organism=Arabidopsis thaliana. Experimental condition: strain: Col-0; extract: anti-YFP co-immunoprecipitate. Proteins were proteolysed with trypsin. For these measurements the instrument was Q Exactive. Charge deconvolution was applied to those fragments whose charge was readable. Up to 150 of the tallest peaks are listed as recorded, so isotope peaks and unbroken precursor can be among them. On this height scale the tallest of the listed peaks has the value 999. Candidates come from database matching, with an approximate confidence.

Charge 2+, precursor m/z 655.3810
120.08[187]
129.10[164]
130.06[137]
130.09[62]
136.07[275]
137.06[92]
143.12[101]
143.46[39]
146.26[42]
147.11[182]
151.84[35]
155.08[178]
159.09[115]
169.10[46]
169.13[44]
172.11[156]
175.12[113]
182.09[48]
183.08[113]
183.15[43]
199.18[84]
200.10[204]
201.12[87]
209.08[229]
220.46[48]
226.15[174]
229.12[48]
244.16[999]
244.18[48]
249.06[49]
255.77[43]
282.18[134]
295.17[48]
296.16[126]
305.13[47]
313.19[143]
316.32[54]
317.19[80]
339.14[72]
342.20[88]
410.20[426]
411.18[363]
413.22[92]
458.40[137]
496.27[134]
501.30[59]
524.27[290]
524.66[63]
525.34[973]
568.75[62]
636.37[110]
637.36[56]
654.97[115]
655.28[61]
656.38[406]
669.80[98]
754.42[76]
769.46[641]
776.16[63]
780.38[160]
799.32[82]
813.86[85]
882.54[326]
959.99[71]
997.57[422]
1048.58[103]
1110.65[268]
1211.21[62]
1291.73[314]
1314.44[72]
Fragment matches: [(129.10, "y(1)-H2O"), (130.09, "y(1)-NH3"), (147.11, "y(1)"), (169.10, "int PA"), (172.11, "a(2)"), (182.09, "b(2)-H2O"), (183.08, "b(2)-NH3"), (200.10, "b(2)"), (201.12, "int LD-CO"), (226.15, "y(2)-H2O"), (229.12, "int LD"), (244.16, "y(2)"), (282.18, "int PAL"), (295.17, "b(3)-H2O"), (296.16, "b(3)-NH3"), (313.19, "b(3)"), (342.20, "int LDI"), (410.20, "b(4)-H2O"), (411.18, "b(4)-NH3"), (413.22, "int LMPA"), (524.27, "b(5)-NH3"), (525.34, "y(5)"), (636.37, "b(6)-H2O"), (637.36, "b(6)-NH3"), (769.46, "y(7)"), (882.54, "y(8)"), (997.57, "y(9)"), (1048.58, "b(10)-H2O"), (1110.65, "y(10)")]
Sequences that fit:
  QALDILMPALPK (very high, 99%)
Elemental formula: C60H104N14O16S; Calculated mass: 1308.7475 Da; Precursor error: -0.1 ppm; Share of listed intensity explained: 62%; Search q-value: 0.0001; Stretches of unproven order: Q1-A2, L6-M7, P8-L10